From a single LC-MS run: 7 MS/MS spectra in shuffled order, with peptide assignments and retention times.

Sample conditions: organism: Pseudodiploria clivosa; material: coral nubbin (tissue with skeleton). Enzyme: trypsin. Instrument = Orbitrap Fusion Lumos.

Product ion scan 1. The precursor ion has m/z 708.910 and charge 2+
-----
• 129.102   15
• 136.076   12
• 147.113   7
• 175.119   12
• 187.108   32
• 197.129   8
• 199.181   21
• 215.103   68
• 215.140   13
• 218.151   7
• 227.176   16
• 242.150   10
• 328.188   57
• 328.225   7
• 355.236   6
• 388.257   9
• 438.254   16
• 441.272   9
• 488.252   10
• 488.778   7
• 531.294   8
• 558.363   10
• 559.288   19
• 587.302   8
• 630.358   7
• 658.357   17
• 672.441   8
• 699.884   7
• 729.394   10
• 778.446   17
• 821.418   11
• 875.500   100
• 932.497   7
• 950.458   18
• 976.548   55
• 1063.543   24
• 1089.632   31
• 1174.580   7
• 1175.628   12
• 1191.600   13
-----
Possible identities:
1. N[Deamidated]VIITPGYGLAVAK | confident
Labelled peaks: 147.113 (y1); 218.151 (y2); 388.257 (y4); 558.363 (y6); 778.446 (y8); 875.500 (y9); 438.254 (y9 2+); 976.548 (y10); 488.778 (y10 2+); 1089.632 (y11); 215.103 (b2); 328.188 (b3); 441.272 (b4); 129.102 (y1-H2O); 187.108 (a2); 197.129 (internal IT-H2O); 199.181 (internal II-CO); 215.140 (internal IT); 227.176 (internal II); 242.150 (internal GLA); 328.225 (internal IIT); 355.236 (internal LAVA); 488.252 (internal PGYGL); 559.288 (internal PGYGLA); 136.076 (imm. Y)
Recorded at 51.9 min

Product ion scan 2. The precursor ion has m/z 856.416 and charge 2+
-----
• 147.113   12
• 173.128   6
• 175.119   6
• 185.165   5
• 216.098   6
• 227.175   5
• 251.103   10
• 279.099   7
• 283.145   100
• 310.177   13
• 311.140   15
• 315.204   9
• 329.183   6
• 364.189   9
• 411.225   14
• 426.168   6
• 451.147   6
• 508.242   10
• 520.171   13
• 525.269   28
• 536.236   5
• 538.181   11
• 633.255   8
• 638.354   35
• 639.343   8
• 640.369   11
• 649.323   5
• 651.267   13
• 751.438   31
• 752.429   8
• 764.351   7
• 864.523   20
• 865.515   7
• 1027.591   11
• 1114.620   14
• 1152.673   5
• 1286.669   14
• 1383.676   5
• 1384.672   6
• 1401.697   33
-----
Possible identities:
1. FYN[Deamidated]GDSYIILNTYK | confident
Labelled peaks: 147.113 (y1); 310.177 (y2); 411.225 (y3); 525.269 (y4); 638.354 (y5); 751.438 (y6); 864.523 (y7); 1027.591 (y8); 1114.620 (y9); 1286.669 (y11); 1401.697 (y12); 311.140 (b2); 426.168 (b3); 508.242 (y4-NH3); 1383.676 (y12-H2O); 1384.672 (y12-NH3); 283.145 (a2); 216.098 (internal NT); 227.175 (internal II); 251.103 (internal SY); 279.099 (internal YN[Deamidated]); 329.183 (internal LNT); 364.189 (internal SYI); 451.147 (internal YN[Deamidated]GD)
Recorded at 53.3 min

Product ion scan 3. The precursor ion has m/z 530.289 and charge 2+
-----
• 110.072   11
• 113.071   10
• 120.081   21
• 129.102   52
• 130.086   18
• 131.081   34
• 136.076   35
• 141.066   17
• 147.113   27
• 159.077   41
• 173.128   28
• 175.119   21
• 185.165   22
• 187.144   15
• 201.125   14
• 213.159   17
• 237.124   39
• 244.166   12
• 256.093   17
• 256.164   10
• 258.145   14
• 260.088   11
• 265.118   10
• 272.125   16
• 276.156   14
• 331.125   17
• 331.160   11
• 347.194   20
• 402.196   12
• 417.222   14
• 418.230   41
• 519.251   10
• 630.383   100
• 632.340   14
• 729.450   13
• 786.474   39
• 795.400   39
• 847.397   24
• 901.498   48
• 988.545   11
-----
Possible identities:
1. ASN[Deamidated]GVVLAAEK | confident
Labelled peaks: 147.113 (y1); 276.156 (y2); 347.194 (y3); 418.230 (y4); 630.383 (y6); 729.450 (y7); 786.474 (y8); 901.498 (y9); 159.077 (b2); 331.125 (b4); 129.102 (y1-H2O); 130.086 (y1-NH3); 258.145 (y2-H2O); 141.066 (b2-H2O); 256.093 (b3-H2O); 131.081 (a2); 185.165 (internal VL-CO); 213.159 (internal VL); 256.164 (internal GVV); 260.088 (internal SN[Deamidated]G); 272.125 (internal N[Deamidated]GV)
Recorded at 27.7 min

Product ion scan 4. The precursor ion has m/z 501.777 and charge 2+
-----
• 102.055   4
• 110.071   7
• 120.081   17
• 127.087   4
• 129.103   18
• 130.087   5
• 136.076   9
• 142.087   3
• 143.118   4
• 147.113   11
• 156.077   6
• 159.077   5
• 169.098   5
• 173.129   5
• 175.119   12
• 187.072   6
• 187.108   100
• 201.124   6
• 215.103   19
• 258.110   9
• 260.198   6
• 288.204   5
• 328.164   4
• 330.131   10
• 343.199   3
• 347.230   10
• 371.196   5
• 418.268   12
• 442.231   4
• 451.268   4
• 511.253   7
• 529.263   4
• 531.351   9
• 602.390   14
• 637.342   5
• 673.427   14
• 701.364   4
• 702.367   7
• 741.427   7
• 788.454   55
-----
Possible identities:
1. DVN[Deamidated]AAIASIK | confident
Labelled peaks: 147.113 (y1); 260.198 (y2); 347.230 (y3); 418.268 (y4); 531.351 (y5); 602.390 (y6); 673.427 (y7); 788.454 (y8); 215.103 (b2); 330.131 (b3); 129.103 (y1-H2O); 130.087 (y1-NH3); 187.108 (a2); 159.077 (internal AS); 173.129 (internal SI-CO); 187.072 (internal N[Deamidated]A); 201.124 (internal SI); 258.110 (internal N[Deamidated]AA); 343.199 (internal AIAS); 371.196 (internal N[Deamidated]AAI)
Recorded at 40.8 min

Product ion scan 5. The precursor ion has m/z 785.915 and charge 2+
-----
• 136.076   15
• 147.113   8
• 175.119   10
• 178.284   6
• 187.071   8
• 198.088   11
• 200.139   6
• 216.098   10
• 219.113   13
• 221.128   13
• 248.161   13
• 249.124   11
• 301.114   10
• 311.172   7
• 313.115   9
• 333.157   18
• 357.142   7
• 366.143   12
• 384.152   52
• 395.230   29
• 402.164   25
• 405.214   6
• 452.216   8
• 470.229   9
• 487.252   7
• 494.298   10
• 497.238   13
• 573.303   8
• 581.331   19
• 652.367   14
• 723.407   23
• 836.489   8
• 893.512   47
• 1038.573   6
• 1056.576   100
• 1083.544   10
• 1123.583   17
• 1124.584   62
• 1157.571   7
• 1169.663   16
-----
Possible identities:
1. AN[Deamidated]NTIYGLAASVFTK | probable
Labelled peaks: 147.113 (y1); 248.161 (y2); 395.230 (y3); 494.298 (y4); 581.331 (y5); 652.367 (y6); 723.407 (y7); 836.489 (y8); 893.512 (y9); 1056.576 (y10); 1169.663 (y11); 187.071 (b2); 301.114 (b3); 402.164 (b4); 1038.573 (y10-H2O); 384.152 (b4-H2O); 497.238 (b5-H2O); 198.088 (internal NT-H2O); 216.098 (internal NT); 221.128 (internal FT-CO); 249.124 (internal FT); 405.214 (internal YGLA); 136.076 (imm. Y)
Recorded at 62.8 min

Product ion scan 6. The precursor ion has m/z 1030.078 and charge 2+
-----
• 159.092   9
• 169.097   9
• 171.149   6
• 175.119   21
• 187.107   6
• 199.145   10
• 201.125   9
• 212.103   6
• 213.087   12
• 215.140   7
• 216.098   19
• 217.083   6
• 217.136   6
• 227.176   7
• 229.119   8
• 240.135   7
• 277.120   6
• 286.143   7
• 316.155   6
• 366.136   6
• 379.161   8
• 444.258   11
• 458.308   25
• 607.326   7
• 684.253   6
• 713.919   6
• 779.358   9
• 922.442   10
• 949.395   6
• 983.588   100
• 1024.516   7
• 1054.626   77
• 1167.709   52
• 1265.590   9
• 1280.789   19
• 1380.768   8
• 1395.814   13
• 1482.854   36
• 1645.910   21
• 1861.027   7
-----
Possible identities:
1. VVSQYSN[Deamidated]LLAPITVDAVLR | confident
Labelled peaks: 175.119 (y1); 458.308 (y4); 983.588 (y9); 1054.626 (y10); 1167.709 (y11); 1280.789 (y12); 1395.814 (y13); 1482.854 (y14); 1645.910 (y15); 199.145 (b2); 779.358 (b7); 171.149 (a2); 169.097 (internal AP); 187.107 (internal VS); 201.125 (internal TV); 215.140 (internal IT); 216.098 (internal SQ); 227.176 (internal LL); 229.119 (internal N[Deamidated]L); 379.161 (internal SQY)
Recorded at 67.3 min

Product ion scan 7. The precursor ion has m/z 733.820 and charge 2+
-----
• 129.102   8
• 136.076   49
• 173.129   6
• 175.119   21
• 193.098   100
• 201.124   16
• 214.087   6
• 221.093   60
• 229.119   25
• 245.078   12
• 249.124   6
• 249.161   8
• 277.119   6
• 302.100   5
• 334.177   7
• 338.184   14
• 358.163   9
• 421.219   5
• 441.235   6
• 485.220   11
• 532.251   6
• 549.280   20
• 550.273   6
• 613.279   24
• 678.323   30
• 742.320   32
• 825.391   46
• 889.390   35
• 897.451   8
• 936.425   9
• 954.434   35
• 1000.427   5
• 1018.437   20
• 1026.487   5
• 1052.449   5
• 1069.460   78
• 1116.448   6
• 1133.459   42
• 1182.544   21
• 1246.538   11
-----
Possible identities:
1. GYLN[Deamidated]EFEQM[Oxidation]YR | confident
Labelled peaks: 175.119 (y1); 338.184 (y2); 485.220 (y3); 613.279 (y4); 742.320 (y5); 889.390 (y6); 1018.437 (y7); 1133.459 (y8); 1246.538 (y9); 221.093 (b2); 334.177 (b3); 421.219 (y3-CH4SO); 549.280 (y4-CH4SO); 678.323 (y5-CH4SO); 825.391 (y6-CH4SO); 954.434 (y7-CH4SO); 1000.427 (y7-H2O); 1069.460 (y8-CH4SO); 1182.544 (y9-CH4SO); 193.098 (a2); 201.124 (internal LN[Deamidated]-CO); 229.119 (internal LN[Deamidated]); 245.078 (internal N[Deamidated]E); 249.124 (internal EF-CO); 277.119 (internal EF); 358.163 (internal LN[Deamidated]E); 136.076 (imm. Y)
Recorded at 50.4 min